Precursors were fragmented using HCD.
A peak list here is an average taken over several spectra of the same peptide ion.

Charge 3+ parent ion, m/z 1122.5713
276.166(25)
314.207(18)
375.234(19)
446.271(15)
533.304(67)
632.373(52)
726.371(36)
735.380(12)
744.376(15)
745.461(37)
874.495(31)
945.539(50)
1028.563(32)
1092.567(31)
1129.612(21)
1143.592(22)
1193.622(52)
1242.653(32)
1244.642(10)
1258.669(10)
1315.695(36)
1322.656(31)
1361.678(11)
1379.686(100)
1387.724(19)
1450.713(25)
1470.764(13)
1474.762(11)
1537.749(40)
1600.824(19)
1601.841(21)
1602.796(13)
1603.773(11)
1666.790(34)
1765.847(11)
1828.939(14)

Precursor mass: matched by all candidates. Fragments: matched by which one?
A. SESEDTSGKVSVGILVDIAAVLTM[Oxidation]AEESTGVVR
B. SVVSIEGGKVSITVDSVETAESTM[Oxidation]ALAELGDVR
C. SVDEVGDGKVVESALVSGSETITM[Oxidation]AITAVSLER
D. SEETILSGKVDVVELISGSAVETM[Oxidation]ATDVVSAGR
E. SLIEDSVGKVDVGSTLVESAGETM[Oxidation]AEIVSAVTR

Which one? E, SLIEDSVGKVDVGSTLVESAGETM[Oxidation]AEIVSAVTR.

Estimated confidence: almost certain
Ions assigned: 276.17 y2; 314.21 b3; 375.23 y3; 446.27 y4; 533.30 y5; 632.37 y6; 726.37 b7-H2O; 735.38 b15-H2O²⁺; 744.38 b7; 745.46 y7; 874.50 y8; 945.54 y9; 1028.56 b10; 1092.57 y10; 1129.61 y11-CH4SO; 1143.59 b11; 1193.62 y11; 1242.65 b12; 1258.67 y12-CH4SO; 1315.70 y13-CH4SO; 1322.66 y12; 1361.68 y13-H2O; 1379.69 y13; 1450.71 y14; 1537.75 y15; 1600.82 b16; 1601.84 b16 13C; 1602.80 y16-CH4SO; 1603.77 y16-CH4SO 13C; 1666.79 y16; 1765.85 y17; 1828.94 b18